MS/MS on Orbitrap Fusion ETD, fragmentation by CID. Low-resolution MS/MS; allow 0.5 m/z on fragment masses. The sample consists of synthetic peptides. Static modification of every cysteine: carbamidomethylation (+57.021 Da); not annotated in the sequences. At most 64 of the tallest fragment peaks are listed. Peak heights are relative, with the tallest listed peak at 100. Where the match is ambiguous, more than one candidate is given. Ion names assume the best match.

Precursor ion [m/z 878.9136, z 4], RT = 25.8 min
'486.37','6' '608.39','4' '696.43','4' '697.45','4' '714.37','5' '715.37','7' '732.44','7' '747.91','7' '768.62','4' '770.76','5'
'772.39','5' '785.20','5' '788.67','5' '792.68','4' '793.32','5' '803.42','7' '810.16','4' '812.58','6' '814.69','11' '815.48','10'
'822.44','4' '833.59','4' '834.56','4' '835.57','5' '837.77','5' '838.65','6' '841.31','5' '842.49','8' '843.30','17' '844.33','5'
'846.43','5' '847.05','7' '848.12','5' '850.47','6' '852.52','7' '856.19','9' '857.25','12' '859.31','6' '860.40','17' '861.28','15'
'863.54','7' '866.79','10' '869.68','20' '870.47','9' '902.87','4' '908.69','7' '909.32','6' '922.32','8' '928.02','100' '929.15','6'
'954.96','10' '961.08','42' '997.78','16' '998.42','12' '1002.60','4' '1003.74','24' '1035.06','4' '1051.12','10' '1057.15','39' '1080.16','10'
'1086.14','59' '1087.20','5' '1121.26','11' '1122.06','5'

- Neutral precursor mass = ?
  Using (m/z − 1.00728) × 4, the mass is 3511.625 Da.

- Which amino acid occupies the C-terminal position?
  It is lysine (K).

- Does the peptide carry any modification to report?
  None to report.

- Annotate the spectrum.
  843.30: y(7) | 1121.26: y(19)++ | 856.19: y(22)+++ +TSH | 928.02: y(25)+++ +GSA | 961.08: y(26)+++ +V | 1057.15: y(28)+++ +CQ | 1086.14: y(29)+++ +S | 732.44: b(7) | 714.37: b(7)-H2O | 1003.74: y(27)+++ or b(28)-H2O+++ | 844.33: y(7) isotope

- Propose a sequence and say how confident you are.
  SGLSCQVGSATSHPVSCQEPIDEDQRISPKDK, 98%

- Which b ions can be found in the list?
  b7.

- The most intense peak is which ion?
  m/z: 928.02 | Ion: y(25)+++ | Description: the last 25 residues (GSATSHPVSCQEPIDEDQRISPKDK), charge 3+